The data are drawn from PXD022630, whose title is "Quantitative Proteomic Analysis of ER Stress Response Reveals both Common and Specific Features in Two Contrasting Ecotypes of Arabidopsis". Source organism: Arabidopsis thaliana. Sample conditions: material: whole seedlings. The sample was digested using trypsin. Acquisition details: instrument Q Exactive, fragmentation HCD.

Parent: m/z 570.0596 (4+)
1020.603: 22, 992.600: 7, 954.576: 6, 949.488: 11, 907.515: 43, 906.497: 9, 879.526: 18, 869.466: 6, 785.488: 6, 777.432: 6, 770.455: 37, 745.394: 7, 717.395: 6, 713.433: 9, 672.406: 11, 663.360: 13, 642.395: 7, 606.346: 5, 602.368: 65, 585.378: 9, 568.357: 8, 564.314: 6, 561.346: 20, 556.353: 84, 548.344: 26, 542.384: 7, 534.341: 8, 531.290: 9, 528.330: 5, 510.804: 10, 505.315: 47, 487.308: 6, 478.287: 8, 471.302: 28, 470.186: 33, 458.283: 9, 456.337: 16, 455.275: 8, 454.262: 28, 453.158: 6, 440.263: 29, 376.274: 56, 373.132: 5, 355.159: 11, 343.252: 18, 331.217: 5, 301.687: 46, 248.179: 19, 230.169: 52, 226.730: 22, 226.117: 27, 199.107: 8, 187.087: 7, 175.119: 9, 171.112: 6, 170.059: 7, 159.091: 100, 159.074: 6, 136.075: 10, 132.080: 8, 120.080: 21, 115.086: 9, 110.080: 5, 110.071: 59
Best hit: (tmt)-LIEGAGHLPQEDWPEK(tmt) (prob. 99%)
Elemental formula: C98[13C]8H163N23[15N]2O30 | Theoretical neutral mass: 2276.2207 Da | Precursor mass error: -5.0 ppm | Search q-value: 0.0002
Assigned peaks: 159.091 imm(W); 602.368 y3; 110.071 imm(H); 376.274 y1; 230.169 cleaved tag; 505.315 y2; 301.687 y3(2+); 907.515 b7; 770.455 b6; 470.186 int. PQED; 454.262 b7(2+); 226.117 int. PQ; 1020.603 b8; 343.252 b1; 879.526 a7; 456.337 b2; 355.159 int. PQE; 510.804 b8(2+); 585.378 b3; 713.433 b5; 745.394 b12(2+); 642.395 b4; 992.600 a8; 487.308 y2-18; 373.132 int. QED